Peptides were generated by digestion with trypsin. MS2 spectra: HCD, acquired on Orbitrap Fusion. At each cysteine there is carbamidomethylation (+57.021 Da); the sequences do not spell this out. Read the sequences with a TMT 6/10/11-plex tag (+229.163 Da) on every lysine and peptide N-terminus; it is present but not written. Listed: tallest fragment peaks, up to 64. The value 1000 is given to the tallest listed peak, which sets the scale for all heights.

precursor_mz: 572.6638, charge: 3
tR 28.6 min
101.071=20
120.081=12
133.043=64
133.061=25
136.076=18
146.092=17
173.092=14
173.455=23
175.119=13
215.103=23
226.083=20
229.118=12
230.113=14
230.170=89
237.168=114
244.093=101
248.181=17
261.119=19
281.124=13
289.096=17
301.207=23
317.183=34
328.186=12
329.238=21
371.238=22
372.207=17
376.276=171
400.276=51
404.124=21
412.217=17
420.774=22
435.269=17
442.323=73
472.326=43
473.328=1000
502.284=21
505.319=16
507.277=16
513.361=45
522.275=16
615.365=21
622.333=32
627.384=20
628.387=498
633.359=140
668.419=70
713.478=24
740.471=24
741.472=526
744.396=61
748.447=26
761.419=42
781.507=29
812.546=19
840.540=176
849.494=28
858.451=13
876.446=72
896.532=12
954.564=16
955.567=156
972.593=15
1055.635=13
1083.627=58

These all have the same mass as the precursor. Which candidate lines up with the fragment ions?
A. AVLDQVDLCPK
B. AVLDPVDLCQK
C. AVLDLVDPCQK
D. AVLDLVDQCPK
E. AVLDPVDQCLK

D, which is AVLDLVDQCPK.

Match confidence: 0.99
Peaks accounted for:
376.28 → y1
473.33 → y2
237.17 → y2++
633.36 → y3
317.18 → y3++
761.42 → y4
876.45 → y5
301.21 → b1
400.28 → b2
513.36 → b3
628.39 → b4
741.47 → b5
840.54 → b6
955.57 → b7
1083.63 → b8
744.40 → y4-NH3
713.48 → a5
812.55 → a6
1055.64 → a8
215.10 → int(VD)
229.12 → int(LD)
244.09 → int(DQ)
289.10 → int(QC)
328.19 → int(VLD)
404.12 → int(DQC)
101.07 → Q immonium
133.04 → C(cam) immonium
230.17 → cleaved tag